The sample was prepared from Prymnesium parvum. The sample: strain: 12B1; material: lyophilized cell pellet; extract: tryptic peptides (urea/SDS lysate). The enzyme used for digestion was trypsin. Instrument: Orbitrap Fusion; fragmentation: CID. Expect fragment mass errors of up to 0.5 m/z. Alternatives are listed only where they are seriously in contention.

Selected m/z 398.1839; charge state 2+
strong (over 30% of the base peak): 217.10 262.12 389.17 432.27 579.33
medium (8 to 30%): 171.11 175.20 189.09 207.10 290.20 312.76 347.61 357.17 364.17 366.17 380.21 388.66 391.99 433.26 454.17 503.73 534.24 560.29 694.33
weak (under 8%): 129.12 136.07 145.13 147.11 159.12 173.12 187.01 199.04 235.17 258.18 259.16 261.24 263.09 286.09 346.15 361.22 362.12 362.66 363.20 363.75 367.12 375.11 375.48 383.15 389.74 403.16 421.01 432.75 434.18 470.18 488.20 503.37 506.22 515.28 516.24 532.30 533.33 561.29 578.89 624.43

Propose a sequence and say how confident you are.
TDM[Oxidation]GISR
P(correct): 99%
Not ruled out: none

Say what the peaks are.
175.20	y1
189.09	a2
199.04	b2-H2O
217.10	b2
262.12	y2
290.20	y5²⁺
346.15	b3-H2O
347.61	y6²⁺
357.17	y3-H2O
364.17	b3
389.17	parent-H2O²⁺
403.16	b4-H2O
432.27	y4
506.22	a5
516.24	b5-H2O
534.24	b5
579.33	y5
694.33	y6

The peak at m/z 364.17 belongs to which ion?
Identity of m/z 364.17: b3 - the first 3 residues (TDM), charge 1+.